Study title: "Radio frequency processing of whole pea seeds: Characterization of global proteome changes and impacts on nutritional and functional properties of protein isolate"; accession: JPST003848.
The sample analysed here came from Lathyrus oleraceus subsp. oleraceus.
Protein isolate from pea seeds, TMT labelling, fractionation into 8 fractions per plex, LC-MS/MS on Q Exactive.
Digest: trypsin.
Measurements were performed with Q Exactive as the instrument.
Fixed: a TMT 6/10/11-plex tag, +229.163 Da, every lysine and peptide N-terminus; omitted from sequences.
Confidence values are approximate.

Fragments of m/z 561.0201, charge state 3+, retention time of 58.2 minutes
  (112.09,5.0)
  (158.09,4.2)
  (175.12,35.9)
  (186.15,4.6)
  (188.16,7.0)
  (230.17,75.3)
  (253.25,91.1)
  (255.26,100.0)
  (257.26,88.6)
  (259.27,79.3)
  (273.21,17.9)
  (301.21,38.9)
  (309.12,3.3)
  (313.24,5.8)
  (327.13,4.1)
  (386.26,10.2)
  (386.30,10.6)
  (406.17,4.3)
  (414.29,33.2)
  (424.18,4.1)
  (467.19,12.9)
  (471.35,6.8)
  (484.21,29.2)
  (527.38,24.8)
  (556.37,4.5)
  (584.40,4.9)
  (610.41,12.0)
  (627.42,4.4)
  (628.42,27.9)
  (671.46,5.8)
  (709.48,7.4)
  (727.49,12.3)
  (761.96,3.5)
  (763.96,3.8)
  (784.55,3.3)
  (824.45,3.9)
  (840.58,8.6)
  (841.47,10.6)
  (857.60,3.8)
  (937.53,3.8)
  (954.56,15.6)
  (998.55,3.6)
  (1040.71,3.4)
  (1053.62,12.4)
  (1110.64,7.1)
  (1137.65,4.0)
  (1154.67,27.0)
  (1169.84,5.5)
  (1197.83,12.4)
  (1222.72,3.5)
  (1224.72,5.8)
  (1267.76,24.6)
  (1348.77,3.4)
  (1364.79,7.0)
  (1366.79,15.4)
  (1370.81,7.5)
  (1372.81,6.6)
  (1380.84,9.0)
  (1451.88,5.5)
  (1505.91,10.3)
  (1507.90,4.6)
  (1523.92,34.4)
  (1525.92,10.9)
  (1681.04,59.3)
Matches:
* AILTVLKPN[Ammonia-loss]DR, probability 70%
Interpreted peaks: y1 (175.12), y4 (484.21), y5 (841.47), y6 (954.56), y7 (1053.62), y8 (1154.67), y9 (1267.76), y10 (1380.84), b1 (301.21), b2 (414.29), b3 (527.38), b4 (628.42), b5 (727.49), b6 (840.58), b7 (1197.83), y1-NH3 (158.09), y4-NH3 (467.19), y5-NH3 (824.45), y6-NH3 (937.53), y8-NH3 (1137.65), b4-H2O (610.41), b5-H2O (709.48), a1 (273.21), a2 (386.30), a7 (1169.84), p (1681.04), internal TVLK (671.46), immonium R-NH3 (112.09), tag ion (230.17)